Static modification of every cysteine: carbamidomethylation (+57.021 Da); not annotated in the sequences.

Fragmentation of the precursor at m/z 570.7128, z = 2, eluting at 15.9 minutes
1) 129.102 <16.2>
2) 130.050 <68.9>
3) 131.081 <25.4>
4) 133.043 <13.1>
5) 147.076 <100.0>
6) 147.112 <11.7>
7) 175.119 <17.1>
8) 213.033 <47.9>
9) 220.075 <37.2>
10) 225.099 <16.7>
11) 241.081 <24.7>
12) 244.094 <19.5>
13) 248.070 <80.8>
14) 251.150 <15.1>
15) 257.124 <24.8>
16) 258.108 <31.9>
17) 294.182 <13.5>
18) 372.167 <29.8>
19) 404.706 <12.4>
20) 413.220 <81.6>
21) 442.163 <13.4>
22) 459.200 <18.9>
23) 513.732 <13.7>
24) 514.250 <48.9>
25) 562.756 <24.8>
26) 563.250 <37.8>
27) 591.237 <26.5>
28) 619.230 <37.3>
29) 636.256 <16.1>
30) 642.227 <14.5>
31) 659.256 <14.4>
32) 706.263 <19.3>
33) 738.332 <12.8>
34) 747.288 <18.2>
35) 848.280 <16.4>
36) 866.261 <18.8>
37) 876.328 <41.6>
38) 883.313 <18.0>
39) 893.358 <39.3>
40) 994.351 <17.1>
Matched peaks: {"147.076": "y1 +Q", "659.256": "y5", "893.358": "y7 +SF", "248.070": "b2 +SC", "619.230": "b5 +SFH", "706.263": "b6 +S", "994.351": "b8 +CQ", "130.050": "y1-NH3", "257.124": "y2-H2O", "258.108": "y2-NH3", "642.227": "y5-NH3", "876.328": "y7-NH3", "848.280": "b7-H2O", "220.075": "a2", "591.237": "a5", "225.099": "HS internal", "372.167": "SFH internal", "459.200": "SFHS internal", "133.043": "immonium C(cam)"}
Match: SCSFHSCQQ
P(correct): 99%
Modifications: only the fixed ones
Molecular formula: C44H65N15O17S2
Precursor error: -1.2 ppm
Backbone bonds with an ion: 5 of 8
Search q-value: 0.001
Termini: one end was not made by the enzyme
Order taken from the database: S1-C2, S3-F4, C7-Q8

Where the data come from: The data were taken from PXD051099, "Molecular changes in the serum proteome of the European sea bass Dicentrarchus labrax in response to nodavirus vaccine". The material is from Dicentrarchus labrax. Recorded for this sample: material: blood serum. The peptides result from digestion with trypsin. The measurements were made on Orbitrap Exploris 480.